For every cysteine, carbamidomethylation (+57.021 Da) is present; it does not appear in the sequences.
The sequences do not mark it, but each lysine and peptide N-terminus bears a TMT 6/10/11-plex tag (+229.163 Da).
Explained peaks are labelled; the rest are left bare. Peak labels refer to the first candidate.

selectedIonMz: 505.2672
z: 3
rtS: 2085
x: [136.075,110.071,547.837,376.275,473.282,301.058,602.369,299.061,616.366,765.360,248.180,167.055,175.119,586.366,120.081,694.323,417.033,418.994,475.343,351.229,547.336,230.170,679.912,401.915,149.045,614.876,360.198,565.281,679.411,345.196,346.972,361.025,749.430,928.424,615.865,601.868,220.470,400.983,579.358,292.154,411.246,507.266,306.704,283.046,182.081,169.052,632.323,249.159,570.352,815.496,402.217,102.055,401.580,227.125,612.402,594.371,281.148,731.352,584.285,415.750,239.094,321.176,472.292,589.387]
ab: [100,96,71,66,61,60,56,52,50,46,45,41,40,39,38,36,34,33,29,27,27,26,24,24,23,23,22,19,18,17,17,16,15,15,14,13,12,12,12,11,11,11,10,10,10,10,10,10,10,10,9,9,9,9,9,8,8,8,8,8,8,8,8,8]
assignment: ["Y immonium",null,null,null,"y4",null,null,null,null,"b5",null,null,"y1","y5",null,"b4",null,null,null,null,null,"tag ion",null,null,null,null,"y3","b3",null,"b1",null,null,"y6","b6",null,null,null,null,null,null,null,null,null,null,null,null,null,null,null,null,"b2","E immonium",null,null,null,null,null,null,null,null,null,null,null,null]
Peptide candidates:
1. N[Deamidated]GYEAYIINAR, probability 0.99
Calculated mass: 1512.7775 Da
Share of listed intensity explained: 28%
Bond coverage: 9 of 10
Protein: HD family phosphohydrolase (DQK91_03820, A0A6P1ZL16)
Residues: 18-28
Protein's organism: Oceanidesulfovibrio marinus
Neutral mass: 1512.780 Da
Order not shown by the fragments: N9-A10

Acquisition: organism=Oceanidesulfovibrio marinus. Sample details: run type: fraction series; strain: CS1; material: cells. Protease: trypsin. The instrument was Q Exactive Plus, and the fragmentation method was HCD.